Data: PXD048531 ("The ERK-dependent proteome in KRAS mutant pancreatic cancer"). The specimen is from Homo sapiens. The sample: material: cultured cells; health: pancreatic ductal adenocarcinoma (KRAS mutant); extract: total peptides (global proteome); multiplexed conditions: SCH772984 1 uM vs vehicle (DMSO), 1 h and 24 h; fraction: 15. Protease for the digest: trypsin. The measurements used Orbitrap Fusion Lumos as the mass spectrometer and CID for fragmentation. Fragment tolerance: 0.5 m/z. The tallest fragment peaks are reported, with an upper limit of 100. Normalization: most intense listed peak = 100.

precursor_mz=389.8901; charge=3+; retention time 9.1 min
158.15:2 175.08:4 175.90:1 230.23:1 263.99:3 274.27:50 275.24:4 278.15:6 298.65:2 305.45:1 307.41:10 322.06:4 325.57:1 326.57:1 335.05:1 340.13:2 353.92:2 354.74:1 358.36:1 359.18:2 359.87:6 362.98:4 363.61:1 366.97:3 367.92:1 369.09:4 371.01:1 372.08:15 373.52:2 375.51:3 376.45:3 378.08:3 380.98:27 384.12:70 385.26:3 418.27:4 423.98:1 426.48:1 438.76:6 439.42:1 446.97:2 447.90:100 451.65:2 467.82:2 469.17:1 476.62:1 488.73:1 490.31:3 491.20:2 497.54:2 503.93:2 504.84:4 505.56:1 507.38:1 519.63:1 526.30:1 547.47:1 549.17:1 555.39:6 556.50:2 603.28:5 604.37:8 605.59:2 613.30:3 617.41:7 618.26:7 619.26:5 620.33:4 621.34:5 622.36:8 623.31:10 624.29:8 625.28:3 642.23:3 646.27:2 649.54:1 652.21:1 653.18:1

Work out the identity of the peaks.
y1 = 175.08; y2 = 274.27; y5 = 613.30; y5++ = 307.41; b1 = 418.27; b2 = 555.39; b5++ = 447.90; y3-NH3 = 372.08; precursor-H2O+++ = 384.12; b2 13C = 556.50

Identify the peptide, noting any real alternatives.
(tmtpro)-LHSHDVR, good, 85%; else other, speculative, 15%

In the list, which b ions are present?
b1, b2 and b5.